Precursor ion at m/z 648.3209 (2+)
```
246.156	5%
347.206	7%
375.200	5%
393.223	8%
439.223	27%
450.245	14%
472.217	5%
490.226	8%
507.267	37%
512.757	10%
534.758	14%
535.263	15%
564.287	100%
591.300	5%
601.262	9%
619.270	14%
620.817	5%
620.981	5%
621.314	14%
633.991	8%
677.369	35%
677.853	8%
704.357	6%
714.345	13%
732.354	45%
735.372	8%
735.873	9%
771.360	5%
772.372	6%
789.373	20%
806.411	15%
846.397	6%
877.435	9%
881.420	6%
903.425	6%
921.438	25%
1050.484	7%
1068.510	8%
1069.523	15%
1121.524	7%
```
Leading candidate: GGLFDQ(deam)IGGGFAR
ID confidence: 99%
Modifications: deamidation on Q6; Molecular formula: C58H86N16O18; Intensity explained: 77%; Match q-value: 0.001; Neutral mass: 1294.627 Da
Fragment assignments:
```
246.156	5% = y2
347.206	7% = a4
375.200	5% = b4
393.223	8% = y3
439.223	27% = n/a
450.245	14% = y4
472.217	5% = b5-H2O
490.226	8% = b5
507.267	37% = y5
512.757	10% = n/a
534.758	14% = y10++
535.263	15% = y10++ iso1
564.287	100% = y6
591.300	5% = y11++
601.262	9% = b6-H2O
619.270	14% = b6
620.817	5% = n/a
620.981	5% = n/a
621.314	14% = n/a
633.991	8% = n/a
677.369	35% = y7
677.853	8% = n/a
704.357	6% = a7
714.345	13% = b7-H2O
732.354	45% = b7
735.372	8% = n/a
735.873	9% = n/a
771.360	5% = b8-H2O
772.372	6% = n/a
789.373	20% = b8
806.411	15% = y8
846.397	6% = b9
877.435	9% = n/a
881.420	6% = n/a
903.425	6% = b10
921.438	25% = y9
1050.484	7% = b11
1068.510	8% = y10
1069.523	15% = n/a
1121.524	7% = b12
```

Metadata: Protease: trypsin. Acquired on LTQ Orbitrap Velos with CID.